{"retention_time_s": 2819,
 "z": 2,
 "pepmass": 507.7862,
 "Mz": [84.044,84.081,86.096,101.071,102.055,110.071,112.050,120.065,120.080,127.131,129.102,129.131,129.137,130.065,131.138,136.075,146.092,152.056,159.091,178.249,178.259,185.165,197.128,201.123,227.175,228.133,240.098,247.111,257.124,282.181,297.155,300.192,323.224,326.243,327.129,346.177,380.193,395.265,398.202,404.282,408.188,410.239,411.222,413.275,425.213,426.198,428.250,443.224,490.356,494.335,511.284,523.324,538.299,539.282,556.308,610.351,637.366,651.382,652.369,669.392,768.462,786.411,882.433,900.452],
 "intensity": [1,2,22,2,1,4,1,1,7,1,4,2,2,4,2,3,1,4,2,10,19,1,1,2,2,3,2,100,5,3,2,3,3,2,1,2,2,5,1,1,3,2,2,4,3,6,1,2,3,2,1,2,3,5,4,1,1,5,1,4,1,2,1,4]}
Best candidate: QQSVLLVPM
Match confidence: 99%
Modified residues: none
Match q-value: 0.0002
Species: Homo sapiens
Termini: one end was not made by the enzyme
Order not shown by the fragments: S3-V4, P8-M9
Peaks accounted for:
84.044  imm Q-17
86.096  imm L/I
101.071  a1
197.128  internal VP
227.175  internal LL
240.098  b2-17
247.111  y2
257.124  b2
282.181  internal SVL-18
300.192  internal SVL
326.243  internal VLL
327.129  b3-17
346.177  y3
413.275  internal SVLL
425.213  b4-18
426.198  b4-17
428.250  internal QSVL
443.224  b4
538.299  b5-18
539.282  b5-17
556.308  b5
651.382  b6-18
652.369  b6-17
669.392  b6
768.462  b7

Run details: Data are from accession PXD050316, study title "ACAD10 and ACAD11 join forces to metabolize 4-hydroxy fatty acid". Species sampled: Homo sapiens. The study examines how ACAD10 and ACAD11 metabolize 4-hydroxy fatty acids and how ACAD10 is internally cleaved during maturation. This dataset contains proteomic analysis of HA-tagged ACAD10 pulled down from HepG2 cells, used to map the internal cleavage site of ACAD10 by searching with trypsin or GluC (semi-specific) digestion settings. The sample: material: cell lysate affinity pull-down; extract: anti-HA pull-down. Peptides were generated by digestion with trypsin. The fragmentation method was HCD, and the measurements were made on Orbitrap Fusion Lumos.